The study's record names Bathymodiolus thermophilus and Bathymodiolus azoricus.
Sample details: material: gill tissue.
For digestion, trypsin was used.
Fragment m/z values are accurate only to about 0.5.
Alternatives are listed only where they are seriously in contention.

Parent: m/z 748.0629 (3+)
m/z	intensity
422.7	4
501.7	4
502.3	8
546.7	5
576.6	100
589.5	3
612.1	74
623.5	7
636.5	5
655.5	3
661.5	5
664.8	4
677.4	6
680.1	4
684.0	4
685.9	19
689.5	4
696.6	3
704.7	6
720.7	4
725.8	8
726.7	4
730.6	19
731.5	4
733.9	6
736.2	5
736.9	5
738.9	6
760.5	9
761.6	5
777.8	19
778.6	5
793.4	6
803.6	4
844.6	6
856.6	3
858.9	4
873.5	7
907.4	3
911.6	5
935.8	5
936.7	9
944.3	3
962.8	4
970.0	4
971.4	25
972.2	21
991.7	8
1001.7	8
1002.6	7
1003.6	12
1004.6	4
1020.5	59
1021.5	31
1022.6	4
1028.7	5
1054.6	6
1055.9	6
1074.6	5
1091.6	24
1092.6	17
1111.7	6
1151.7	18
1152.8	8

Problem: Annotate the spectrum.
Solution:
* 502.3 = y4
* 730.6 = y6 +PM
* 844.6 = y7 +N
* 1054.6 = y9 +PI
* 1151.7 = y10 +P
* 576.6 = y10^2+
* 612.1 = y11^2+ +A
* 777.8 = y14^2+ +ALF
* 962.8 = y17^2+ +QEL
* 689.5 = b6
* 760.5 = b7 +A
* 873.5 = b8 +L
* 1020.5 = b9 +F
* 1091.6 = b10 +A
* 1003.6 = b9-NH3
* 731.5 = y6 M+1
* 761.6 = b7 M+1
* 1004.6 = b9-NH3 M+1
* 1021.5 = b9 M+1
* 1092.6 = b10 M+1
* 1152.8 = y10 M+1

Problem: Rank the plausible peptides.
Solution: GNFQELALFAPPINPMDLVR
Reliability: 99%

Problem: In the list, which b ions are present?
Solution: b6, b7, b8, b9 and b10.

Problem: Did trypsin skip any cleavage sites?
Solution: No missed cleavages.

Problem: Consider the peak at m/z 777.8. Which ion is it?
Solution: The signal at m/z 777.8 corresponds to y14^2+, namely the last 14 residues (ALFAPPINPMDLVR), charge 2+.

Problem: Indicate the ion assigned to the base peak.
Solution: m/z 576.6 is identified as y10^2+, representing the last 10 residues (PPINPMDLVR), charge 2+.